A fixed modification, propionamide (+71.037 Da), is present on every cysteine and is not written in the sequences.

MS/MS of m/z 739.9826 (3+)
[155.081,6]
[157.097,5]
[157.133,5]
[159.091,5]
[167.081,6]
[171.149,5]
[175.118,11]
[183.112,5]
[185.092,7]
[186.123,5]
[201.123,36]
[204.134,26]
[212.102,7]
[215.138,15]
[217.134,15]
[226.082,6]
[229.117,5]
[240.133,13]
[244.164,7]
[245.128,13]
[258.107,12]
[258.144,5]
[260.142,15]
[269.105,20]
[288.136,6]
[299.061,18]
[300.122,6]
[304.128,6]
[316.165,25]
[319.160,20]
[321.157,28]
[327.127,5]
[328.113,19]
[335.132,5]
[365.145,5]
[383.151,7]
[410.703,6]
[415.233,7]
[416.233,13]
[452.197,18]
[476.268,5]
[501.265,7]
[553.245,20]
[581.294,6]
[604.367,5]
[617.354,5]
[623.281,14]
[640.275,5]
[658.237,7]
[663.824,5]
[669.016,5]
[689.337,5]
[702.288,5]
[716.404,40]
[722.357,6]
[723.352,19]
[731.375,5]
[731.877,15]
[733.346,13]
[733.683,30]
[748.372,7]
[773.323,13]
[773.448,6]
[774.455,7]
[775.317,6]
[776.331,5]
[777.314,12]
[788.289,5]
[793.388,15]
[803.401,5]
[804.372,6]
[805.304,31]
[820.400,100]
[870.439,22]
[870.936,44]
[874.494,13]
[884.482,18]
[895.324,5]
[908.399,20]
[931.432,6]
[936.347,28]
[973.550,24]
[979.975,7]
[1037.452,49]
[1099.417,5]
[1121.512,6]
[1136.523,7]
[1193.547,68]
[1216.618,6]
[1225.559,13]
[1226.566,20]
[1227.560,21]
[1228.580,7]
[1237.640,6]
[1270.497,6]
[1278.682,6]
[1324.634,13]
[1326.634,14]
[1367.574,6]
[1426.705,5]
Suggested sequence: MHSMNGFMYGNQPGLTMCK
Certainty: 99%
Calculated monoisotopic mass: 2216.9298 Da | Precursor mass error: -1.7 ppm | Source protein: Ceruloplasmin (CP, P00450) | Organism: Homo sapiens | Residues whose order the peaks leave open: M1-H2, S3-G6, G10-Q12, G14-L15, C18-K19
Peak annotations: 269.105 = b2 | 304.128 = y2-NH3 | 321.157 = y2 | 335.132 = internal YGN | 410.703 = y7 2+ | 452.197 = y3 | 553.245 = y4 | 658.237 = b6 | 723.352 = y6 | 777.314 = a7 | 788.289 = b7-NH3 | 805.304 = b7 | 820.400 = y7 | 931.432 = y8-NH3 | 936.347 = b8 | 1099.417 = b9

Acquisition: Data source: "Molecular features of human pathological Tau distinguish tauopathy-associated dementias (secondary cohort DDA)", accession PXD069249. Taxon: Homo sapiens. Sample details: material: brain tissue, Brodmann area 39; extract: sarkosyl-insoluble fraction; clinical group: Pick's disease. Digestion was done with trypsin. MS2 spectra: HCD, acquired on Q Exactive HF.